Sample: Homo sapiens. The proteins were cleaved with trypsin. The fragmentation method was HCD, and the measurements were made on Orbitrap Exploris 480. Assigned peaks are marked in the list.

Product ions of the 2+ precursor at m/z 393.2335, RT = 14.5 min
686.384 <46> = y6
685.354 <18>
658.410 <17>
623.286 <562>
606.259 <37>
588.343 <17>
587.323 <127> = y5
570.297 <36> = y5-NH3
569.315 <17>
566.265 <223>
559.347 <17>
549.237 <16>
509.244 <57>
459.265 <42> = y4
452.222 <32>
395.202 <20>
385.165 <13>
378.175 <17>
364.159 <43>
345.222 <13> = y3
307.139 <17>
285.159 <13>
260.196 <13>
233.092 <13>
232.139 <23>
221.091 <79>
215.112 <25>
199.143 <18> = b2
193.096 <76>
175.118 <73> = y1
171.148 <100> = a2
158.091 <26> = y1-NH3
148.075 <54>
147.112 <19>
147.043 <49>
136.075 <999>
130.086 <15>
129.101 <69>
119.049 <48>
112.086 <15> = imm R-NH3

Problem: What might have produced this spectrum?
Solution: VVQNGLR (very strong)

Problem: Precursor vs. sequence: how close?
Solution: Theory gives m/z 393.2350; the error is then -3.9 ppm.

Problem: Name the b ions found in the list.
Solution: b2.